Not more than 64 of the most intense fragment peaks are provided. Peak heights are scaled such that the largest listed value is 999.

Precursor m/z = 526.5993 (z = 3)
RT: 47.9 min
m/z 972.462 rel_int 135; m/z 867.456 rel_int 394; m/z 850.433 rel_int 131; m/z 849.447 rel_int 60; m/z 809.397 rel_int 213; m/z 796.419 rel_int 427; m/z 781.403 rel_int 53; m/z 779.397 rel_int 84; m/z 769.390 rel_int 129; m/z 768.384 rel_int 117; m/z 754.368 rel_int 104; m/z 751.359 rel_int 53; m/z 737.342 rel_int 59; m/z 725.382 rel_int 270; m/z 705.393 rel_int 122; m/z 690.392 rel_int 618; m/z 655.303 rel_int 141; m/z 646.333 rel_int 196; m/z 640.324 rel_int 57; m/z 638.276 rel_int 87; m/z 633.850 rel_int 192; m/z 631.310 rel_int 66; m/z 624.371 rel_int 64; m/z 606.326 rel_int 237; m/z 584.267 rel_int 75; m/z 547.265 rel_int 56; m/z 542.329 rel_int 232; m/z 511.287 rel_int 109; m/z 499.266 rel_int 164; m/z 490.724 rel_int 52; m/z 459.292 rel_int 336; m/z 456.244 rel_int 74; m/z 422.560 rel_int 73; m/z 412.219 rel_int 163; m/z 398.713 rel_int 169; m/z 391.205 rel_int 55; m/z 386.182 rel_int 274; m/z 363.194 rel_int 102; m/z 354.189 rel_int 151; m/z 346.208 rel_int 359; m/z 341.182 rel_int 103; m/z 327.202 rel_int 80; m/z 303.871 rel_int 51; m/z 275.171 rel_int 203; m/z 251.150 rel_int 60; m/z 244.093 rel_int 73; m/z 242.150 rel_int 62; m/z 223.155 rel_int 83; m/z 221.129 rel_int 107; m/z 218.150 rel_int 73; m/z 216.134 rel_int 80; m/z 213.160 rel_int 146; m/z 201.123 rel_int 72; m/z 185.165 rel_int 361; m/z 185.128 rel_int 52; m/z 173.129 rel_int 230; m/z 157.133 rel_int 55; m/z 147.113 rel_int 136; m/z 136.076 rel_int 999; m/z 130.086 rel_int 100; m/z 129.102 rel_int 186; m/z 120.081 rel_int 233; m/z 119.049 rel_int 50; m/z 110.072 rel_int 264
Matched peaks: {"147.113": "y1+", "218.150": "y2+", "275.171": "y3+", "346.208": "y4+", "459.292": "y5+", "606.326": "y6+", "769.390": "y7+", "386.182": "b3+", "499.266": "b4+", "646.333": "b5+", "809.397": "b6+", "972.462": "b7+", "129.102": "y1-H2O+", "130.086": "y1-NH3+", "201.123": "y2-NH3+", "542.329": "y6-CH4SO+", "705.393": "y7-CH4SO+", "221.129": "a2+", "781.403": "a6+", "157.133": "internal IA-CO", "185.128": "internal IA", "223.155": "internal HI-CO", "242.150": "internal IAG", "251.150": "internal HI", "110.072": "imm. H", "120.081": "imm. F", "136.076": "imm. Y"}
Top hit: TFHIFYYM(+15.99)IAGAK
Match confidence: very high
Not ruled out: n/a
Mods: oxidation on M8 | Elemental formula: C77H108N16O18S | Precursor mass error: +0.8 ppm | Intensity explained: 50% | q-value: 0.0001 | Source protein: Myosin-11 (MYH11, P35749) | Protein positions: 280-292 | Organism: Homo sapiens | Measured neutral mass: 1576.776 Da | Residues whose order the peaks leave open: T1-H3

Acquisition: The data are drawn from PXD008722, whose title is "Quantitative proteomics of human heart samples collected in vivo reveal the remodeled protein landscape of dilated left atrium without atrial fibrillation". The sample comes from Homo sapiens. Recorded for this sample: material: right atrium biopsy; clinical group: mitral valve regurgitation; fraction: 7. Proteins were subjected to digestion with trypsin. Spectra were recorded on Q Exactive using HCD fragmentation.